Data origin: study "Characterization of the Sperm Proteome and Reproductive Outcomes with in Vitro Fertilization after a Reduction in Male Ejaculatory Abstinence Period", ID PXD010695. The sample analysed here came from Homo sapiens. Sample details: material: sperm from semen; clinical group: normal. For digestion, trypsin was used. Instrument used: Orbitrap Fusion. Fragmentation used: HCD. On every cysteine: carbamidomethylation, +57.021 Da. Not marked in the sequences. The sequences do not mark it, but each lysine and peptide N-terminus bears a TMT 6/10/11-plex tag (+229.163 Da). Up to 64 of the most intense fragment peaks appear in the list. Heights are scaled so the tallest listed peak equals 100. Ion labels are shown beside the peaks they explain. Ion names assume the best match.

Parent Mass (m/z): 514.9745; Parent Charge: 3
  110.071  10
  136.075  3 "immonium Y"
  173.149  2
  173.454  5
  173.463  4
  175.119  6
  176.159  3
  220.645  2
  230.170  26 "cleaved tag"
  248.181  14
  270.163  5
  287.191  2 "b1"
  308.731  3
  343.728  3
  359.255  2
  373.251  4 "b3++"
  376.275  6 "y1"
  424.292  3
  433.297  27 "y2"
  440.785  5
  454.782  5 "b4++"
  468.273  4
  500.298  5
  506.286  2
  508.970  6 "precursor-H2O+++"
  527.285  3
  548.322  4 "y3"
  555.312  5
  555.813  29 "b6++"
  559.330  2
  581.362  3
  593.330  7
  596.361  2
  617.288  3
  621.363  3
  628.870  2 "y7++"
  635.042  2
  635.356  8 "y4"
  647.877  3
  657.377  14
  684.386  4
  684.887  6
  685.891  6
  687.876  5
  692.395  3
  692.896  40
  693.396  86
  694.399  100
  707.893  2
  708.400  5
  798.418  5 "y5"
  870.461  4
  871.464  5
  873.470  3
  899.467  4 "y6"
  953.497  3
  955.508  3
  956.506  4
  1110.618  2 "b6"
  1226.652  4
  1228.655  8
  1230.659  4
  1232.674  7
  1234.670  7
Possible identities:
#1 GKTYSDGK, probability 99%
Mods: only the fixed ones
Theoretical neutral mass: 1541.9022 Da
Precursor error: -0.3 ppm
Matched intensity: 23%
Backbone bonds with an ion: 7 of 7
Protein match: Acrosin (ACR, P10323)
Organism: Homo sapiens